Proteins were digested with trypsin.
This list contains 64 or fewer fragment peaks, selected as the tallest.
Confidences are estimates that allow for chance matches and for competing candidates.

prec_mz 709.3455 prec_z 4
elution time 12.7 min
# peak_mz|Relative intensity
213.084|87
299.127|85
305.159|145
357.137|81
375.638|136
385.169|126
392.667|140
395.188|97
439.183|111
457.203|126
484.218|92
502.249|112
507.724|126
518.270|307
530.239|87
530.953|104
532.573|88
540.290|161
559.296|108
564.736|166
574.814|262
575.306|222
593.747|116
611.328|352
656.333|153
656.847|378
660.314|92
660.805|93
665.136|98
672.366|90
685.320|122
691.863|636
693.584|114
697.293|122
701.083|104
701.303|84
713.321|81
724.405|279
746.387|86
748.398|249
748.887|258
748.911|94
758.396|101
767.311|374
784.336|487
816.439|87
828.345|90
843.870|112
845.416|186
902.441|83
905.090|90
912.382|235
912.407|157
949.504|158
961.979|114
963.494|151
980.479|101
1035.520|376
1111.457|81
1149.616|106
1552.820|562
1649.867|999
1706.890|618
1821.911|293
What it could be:
1) NWRDPDQTDGPGLAYLSSHIAHVER | 99%
Elemental formula: C123H184N38O40; Calculated monoisotopic mass: 2833.3532 Da; Precursor mass error: -0.1 ppm; Backbone bonds with an ion: 15 of 24; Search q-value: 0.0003; Stretches of unproven order: N1-W2, R3-D6, S17-H19, H22-R25
Peak labels:
y(4)	540.29
y(5)	611.33
y(6)	724.41
y(9)	1035.52
y(9)(2+)	518.27
y(10)(2+)	574.81
y(11)(2+)	656.33
y(12)(2+)	691.86
y(13)(2+)	748.40
y(14)	1552.82
y(15)	1649.87
y(16)	1706.89
y(17)	1821.91
y(18)(2+)	961.98
y(23)(3+)	845.42
b(6)	784.34
b(6)(2+)	392.67
b(7)	912.41
b(9)(2+)	564.74
b(15)(2+)	843.87
y(15)-H2O(2+)	816.44
b(6)-NH3	767.31
b(9)-NH3	1111.46
DP internal	213.08